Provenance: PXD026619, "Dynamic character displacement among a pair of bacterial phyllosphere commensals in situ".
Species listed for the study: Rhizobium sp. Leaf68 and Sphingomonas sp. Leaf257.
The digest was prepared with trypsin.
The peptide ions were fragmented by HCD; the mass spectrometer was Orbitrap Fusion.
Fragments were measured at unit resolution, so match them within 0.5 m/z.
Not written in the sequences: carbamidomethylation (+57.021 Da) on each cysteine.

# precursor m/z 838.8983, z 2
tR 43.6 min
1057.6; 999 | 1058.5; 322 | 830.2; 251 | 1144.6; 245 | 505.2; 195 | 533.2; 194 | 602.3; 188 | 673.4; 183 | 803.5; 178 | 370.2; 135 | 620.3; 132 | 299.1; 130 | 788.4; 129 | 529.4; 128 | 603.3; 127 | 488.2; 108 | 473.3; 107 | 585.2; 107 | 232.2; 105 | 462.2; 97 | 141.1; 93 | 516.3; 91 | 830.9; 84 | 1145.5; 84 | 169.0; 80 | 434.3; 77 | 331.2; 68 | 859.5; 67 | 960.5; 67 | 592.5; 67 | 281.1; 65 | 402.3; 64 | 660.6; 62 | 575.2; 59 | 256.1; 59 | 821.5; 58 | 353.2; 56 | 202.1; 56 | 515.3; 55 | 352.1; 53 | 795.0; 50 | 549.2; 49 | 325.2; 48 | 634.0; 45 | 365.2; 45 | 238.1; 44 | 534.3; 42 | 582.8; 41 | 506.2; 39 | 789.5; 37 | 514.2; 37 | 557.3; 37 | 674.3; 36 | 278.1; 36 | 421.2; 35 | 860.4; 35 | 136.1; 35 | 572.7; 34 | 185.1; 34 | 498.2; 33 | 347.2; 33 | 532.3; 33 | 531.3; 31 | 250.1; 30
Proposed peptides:
1. APSNYSPTADAEAAVGR - 99%
Modifications: none
Molecular formula: C70H109N21O27
Precursor error: +1.1 ppm
Share of listed intensity explained: 74%
Bonds covered: 14 of 16
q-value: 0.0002
Measured neutral mass: 1675.782 Da
Peak labels:
1057.6; 999 y11 | 1058.5; 322 y11 iso1 | 830.2; 251 precursor-H2O++ | 1144.6; 245 y12 | 505.2; 195 a5 | 533.2; 194 b5 | 602.3; 188 y6 or b6-H2O | 673.4; 183 y7 | 803.5; 178 y16++ | 370.2; 135 b4 | 620.3; 132 b6 | 299.1; 130 none | 788.4; 129 y8 | 529.4; 128 y11++ | 603.3; 127 none | 488.2; 108 none | 473.3; 107 y5 | 585.2; 107 y6-NH3 | 232.2; 105 y2 | 462.2; 97 none | 141.1; 93 a2 | 516.3; 91 b5-NH3 | 830.9; 84 none | 1145.5; 84 y12 iso1 | 169.0; 80 b2 | 434.3; 77 none | 331.2; 68 y3 | 859.5; 67 y9 | 960.5; 67 y10 | 592.5; 67 none | 281.1; 65 none | 402.3; 64 y4 | 660.6; 62 none | 575.2; 59 none | 256.1; 59 b3 | 821.5; 58 none | 353.2; 56 b4-NH3 | 202.1; 56 none | 515.3; 55 b5-H2O | 352.1; 53 b4-H2O | 795.0; 50 none | 549.2; 49 none | 325.2; 48 none | 634.0; 45 none | 365.2; 45 none | 238.1; 44 b3-H2O | 534.3; 42 b5 iso1 | 582.8; 41 none | 506.2; 39 none | 789.5; 37 y8 iso1 | 514.2; 37 none | 557.3; 37 none | 674.3; 36 y7 iso1 | 278.1; 36 none | 421.2; 35 none | 860.4; 35 y9 iso1 | 136.1; 35 imm. Y | 572.7; 34 none | 185.1; 34 none | 498.2; 33 none | 347.2; 33 none | 532.3; 33 none | 531.3; 31 none | 250.1; 30 none